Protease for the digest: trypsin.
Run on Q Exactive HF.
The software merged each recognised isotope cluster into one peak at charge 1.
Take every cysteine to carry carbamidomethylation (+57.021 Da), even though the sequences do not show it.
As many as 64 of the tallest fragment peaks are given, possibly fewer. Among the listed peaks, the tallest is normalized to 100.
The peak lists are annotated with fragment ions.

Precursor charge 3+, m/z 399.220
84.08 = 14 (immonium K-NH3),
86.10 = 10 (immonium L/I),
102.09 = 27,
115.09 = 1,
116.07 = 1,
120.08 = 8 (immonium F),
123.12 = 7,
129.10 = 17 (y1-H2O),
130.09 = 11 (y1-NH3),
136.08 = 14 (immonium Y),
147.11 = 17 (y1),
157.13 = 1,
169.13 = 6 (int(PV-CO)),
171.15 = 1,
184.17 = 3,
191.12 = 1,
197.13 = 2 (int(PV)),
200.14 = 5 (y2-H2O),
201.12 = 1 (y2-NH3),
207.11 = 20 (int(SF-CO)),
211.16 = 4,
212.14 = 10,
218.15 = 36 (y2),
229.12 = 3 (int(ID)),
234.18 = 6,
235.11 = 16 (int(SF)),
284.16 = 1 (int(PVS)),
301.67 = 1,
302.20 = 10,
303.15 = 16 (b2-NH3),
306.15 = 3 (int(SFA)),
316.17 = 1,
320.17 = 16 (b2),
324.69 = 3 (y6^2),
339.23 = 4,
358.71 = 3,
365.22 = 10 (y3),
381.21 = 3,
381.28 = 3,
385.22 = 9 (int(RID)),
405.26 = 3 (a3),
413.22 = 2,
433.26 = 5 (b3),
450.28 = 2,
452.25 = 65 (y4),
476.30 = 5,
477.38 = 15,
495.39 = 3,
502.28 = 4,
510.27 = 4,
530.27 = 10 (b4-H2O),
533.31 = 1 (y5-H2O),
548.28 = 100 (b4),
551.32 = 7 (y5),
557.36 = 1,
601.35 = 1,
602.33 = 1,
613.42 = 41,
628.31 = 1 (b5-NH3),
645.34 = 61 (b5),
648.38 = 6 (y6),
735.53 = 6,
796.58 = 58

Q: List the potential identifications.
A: YRIDPVSFAK
Estimated confidence: high, 99%

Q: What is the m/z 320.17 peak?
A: That's b2 at m/z 320.17, in other words the first 2 residues (YR), charge 1+.

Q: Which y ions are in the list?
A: y1, y2, y3, y4, y5 and y6.

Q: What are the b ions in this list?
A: b2, b3, b4 and b5.